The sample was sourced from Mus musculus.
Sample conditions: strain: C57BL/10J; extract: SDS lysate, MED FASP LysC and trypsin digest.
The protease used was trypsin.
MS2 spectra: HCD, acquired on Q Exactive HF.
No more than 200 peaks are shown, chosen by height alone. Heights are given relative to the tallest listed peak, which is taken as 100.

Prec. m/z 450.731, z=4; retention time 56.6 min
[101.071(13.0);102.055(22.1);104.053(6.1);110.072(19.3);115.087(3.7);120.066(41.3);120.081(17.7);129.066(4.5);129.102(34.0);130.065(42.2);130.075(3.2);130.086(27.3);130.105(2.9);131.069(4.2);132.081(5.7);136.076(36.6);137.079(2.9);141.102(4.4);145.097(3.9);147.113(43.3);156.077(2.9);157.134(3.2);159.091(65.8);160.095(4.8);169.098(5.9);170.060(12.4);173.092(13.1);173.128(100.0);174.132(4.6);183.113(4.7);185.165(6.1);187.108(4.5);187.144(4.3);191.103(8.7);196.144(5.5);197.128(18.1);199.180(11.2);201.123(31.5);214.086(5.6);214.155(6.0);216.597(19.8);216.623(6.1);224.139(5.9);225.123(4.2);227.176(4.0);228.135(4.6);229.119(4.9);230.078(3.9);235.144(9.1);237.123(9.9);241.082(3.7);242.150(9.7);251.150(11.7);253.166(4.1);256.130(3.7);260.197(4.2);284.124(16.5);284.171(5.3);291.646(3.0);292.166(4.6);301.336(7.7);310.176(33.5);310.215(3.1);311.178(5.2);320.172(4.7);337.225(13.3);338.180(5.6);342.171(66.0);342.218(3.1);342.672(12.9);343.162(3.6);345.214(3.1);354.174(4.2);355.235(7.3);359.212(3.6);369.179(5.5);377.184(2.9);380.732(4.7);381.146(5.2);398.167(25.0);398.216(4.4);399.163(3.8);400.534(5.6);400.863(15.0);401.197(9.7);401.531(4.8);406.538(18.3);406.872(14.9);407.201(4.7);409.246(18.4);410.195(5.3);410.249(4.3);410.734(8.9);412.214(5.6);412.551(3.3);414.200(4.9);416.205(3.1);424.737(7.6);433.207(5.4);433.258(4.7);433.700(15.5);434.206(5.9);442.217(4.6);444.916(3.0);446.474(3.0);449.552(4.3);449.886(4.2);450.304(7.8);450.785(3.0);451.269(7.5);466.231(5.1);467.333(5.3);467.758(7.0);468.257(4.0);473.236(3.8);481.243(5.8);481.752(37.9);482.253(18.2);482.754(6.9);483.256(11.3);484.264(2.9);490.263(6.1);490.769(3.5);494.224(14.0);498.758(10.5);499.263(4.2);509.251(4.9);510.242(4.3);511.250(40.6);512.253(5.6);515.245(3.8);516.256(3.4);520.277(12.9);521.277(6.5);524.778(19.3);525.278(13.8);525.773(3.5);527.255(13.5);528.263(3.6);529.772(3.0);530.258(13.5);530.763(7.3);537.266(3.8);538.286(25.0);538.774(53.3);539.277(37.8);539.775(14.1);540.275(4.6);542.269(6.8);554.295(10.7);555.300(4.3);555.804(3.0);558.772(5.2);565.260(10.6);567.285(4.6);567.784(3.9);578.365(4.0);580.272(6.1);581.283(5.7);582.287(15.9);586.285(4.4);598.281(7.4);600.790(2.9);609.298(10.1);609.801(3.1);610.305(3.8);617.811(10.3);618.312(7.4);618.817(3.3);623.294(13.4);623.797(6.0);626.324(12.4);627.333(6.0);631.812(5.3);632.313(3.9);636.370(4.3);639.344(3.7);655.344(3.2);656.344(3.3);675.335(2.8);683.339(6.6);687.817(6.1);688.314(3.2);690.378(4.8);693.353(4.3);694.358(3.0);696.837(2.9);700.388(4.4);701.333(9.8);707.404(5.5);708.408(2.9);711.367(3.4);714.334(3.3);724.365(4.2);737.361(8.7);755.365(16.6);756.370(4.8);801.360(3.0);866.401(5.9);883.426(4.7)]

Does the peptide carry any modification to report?
No, none to report.

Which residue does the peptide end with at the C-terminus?
Lysine, symbol K.

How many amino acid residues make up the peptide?
14 amino acid residues.

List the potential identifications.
{"LRGRSFMNNWEVYK": "99%"}

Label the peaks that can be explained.
- 102.055: E immonium
- 104.053: M immonium
- 120.081: F immonium
- 129.102: y1-H2O
- 130.086: y1-NH3
- 136.076: Y immonium
- 137.079: Y immonium M+1
- 147.113: y1
- 159.091: W immonium
- 160.095: W immonium M+1
- 253.166: b2-NH3
- 292.166: y2-H2O
- 310.176: y2
- 311.178: y2 M+1
- 354.174: y5-NH3++
- 359.212: b6++
- 369.179: y11++++
- 409.246: y3
- 410.249: y3 M+1
- 424.737: b7++
- 446.474: p-NH3++++
- 473.236: b8-NH3++
- 481.752: b8++
- 482.253: b8++ M+1
- 482.754: b8++ M+2
- 520.277: y4-H2O
- 521.277: y4-H2O M+1
- 529.772: b9-H2O++
- 530.258: b9-NH3++
- 530.763: b9-NH3++ M+1
- 538.286: y4
- 538.774: b9++
- 539.277: b9++ M+1
- 539.775: b9++ M+2
- 540.275: b9++ M+3
- 623.294: b10-NH3++
- 623.797: b10-NH3++ M+1
- 631.812: b10++
- 632.313: b10++ M+1
- 687.817: b11-NH3++
- 688.314: b11-NH3++ M+1
- 700.388: b6-NH3
- 724.365: y5
Probably co-isolated: QLLLQEVENHK (3+), giving b2 242.150, y2 284.171, b3 355.235, y3 398.216, y4 527.255, y5 626.324, y6 755.365, y7 883.426